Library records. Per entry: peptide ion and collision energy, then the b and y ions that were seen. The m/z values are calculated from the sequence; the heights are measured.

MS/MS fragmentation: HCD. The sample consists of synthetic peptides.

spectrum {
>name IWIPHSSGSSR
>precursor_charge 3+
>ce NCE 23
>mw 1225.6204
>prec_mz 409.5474
"mz","I","Annotation"
"175.119","1","y1"
"300.171","25","b2"
"324.187","2","b5++"
"359.167","33","y7++"
"367.703","2","b6++"
"406.204","2","y4"
"407.694","100","y8++"
"413.255","1","b3"
"464.236","65","y9++"
"493.237","5","y5"
"557.275","39","y10++"
"580.269","13","y6"
"717.327","5","y7"
"814.380","21","y8"
}

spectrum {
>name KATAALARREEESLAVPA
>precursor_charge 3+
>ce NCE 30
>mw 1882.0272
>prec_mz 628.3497
"mz","I","Annotation"
"187.108","100","y2"
"286.176","1","y3"
"534.817","1","b10++"
"599.339","2","b11++"
"628.833","3","y11++"
"663.860","2","b12++"
"664.352","2","y12++"
"707.376","2","b13++"
"756.412","1","y14++"
"763.918","9","b14++"
"791.931","3","y15++"
"799.436","81","b15++"
"842.455","1","y16++"
"848.971","95","b16++"
"877.973","2","y17++"
}

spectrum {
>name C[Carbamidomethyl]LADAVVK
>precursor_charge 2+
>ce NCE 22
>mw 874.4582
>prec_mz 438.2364
"mz","I","Annotation"
"147.113","10","y1"
"246.181","8","y2"
"274.122","23","b2"
"301.679","2","y6++"
"345.159","6","b3"
"345.250","2","y3"
"358.221","1","y7++"
"416.287","7","y4"
"460.186","2","b4"
"531.223","2","b5"
"531.314","15","y5"
"602.351","100","y6"
"630.292","4","b6"
"715.435","10","y7"
"729.360","1","b7"
}

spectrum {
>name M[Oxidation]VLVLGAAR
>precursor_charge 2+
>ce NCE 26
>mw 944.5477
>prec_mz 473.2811
"mz","I","Annotation"
"175.119","9","y1"
"246.156","2","y2"
"247.111","38","b2"
"317.193","2","y3"
"360.195","45","b3"
"374.215","33","y4"
"459.264","12","b4"
"487.299","53","y5"
"572.348","3","b5"
"586.367","64","y6"
"699.451","100","y7"
"798.520","7","y8"
}

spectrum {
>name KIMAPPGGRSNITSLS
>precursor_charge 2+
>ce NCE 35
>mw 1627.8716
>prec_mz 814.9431
"mz","I","Annotation"
"106.050","3","y1"
"219.134","6","y2"
"242.186","8","b2"
"373.227","7","b3"
"444.264","19","b4"
"593.315","20","y12++"
"934.495","4","y9"
"991.517","7","y10"
"1088.569","30","y11"
"1185.622","100","y12"
"1256.659","18","y13"
"1387.700","23","y14"
}